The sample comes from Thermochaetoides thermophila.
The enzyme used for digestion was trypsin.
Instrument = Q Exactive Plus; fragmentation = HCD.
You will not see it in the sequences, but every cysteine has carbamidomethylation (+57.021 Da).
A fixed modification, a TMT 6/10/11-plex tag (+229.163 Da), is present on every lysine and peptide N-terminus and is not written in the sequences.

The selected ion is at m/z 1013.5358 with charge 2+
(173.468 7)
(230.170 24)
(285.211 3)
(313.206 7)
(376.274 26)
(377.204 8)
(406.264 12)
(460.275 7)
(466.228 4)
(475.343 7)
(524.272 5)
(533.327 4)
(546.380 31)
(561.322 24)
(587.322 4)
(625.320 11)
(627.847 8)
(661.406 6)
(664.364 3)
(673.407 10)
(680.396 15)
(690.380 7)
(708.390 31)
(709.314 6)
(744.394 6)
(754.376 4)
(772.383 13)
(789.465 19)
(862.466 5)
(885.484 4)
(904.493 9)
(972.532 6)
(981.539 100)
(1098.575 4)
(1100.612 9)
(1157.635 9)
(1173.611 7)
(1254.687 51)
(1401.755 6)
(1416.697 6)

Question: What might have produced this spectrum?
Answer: M(+15.99)FTFPGPVDQDAVK
Estimated probability: 99%

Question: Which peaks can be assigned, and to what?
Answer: [(230.170, "whole tag"), (376.274, "y1"), (377.204, "b1"), (460.275, "b2-CH4SO"), (466.228, "int(PGPVD)"), (475.343, "y2"), (524.272, "b2"), (546.380, "y3"), (561.322, "b3-CH4SO"), (625.320, "b3"), (627.847, "y10++"), (661.406, "y4"), (708.390, "b4-CH4SO"), (744.394, "a4"), (754.376, "b4-H2O"), (772.383, "b4"), (789.465, "y5"), (862.466, "b6-CH4SO"), (904.493, "y6"), (981.539, "prec-CH4SO++"), (1100.612, "y8"), (1157.635, "y9"), (1173.611, "b9-CH4SO"), (1254.687, "y10"), (1401.755, "y11"), (1416.697, "b11-CH4SO")]

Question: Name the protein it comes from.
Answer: Putative heat shock protein (CTHT_0042100, G0SAF6, Chaetomium thermophilum), residues 155 to 168.

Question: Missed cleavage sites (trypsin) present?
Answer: There are none.